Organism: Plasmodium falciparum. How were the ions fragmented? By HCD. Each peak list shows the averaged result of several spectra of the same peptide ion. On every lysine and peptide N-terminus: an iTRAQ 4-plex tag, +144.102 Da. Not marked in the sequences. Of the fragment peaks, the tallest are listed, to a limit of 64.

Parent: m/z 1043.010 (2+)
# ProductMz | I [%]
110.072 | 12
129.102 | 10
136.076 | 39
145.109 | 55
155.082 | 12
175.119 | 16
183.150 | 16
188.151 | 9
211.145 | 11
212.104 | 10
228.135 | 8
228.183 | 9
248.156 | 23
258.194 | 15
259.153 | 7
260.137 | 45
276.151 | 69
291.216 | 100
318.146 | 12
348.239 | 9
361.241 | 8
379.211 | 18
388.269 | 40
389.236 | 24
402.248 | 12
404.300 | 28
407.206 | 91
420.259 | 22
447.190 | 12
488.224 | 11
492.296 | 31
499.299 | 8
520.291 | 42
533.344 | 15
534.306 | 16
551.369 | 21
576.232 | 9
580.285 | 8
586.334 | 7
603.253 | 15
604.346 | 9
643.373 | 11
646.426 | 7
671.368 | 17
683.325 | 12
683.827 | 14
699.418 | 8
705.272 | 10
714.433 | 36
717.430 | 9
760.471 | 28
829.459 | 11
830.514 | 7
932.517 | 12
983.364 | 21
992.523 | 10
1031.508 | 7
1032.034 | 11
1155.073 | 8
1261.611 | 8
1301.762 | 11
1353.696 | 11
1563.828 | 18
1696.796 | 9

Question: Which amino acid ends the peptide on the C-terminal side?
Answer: The residue is lysine (K).

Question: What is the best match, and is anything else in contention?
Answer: MIPGYEEEYDYFIK
P(correct): 99%

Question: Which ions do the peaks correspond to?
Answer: [(136.076, "immonium Y"), (145.109, "whole tag"), (248.156, "a1"), (276.151, "b1"), (291.216, "y1"), (318.146, "PGY internal"), (361.241, "a2"), (389.236, "b2"), (404.300, "y2"), (447.190, "PGYE internal"), (551.369, "y3"), (576.232, "PGYEE internal"), (705.272, "PGYEEE internal"), (714.433, "y4"), (829.459, "y5"), (992.523, "y6"), (1696.796, "y12")]

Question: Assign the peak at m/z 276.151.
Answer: The annotation at m/z 276.151 is b1, which stands for the first residue (M), charge 1+.

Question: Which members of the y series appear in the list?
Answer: y1, y2, y3, y4, y5, y6 and y12.

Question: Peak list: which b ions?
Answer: b1 and b2.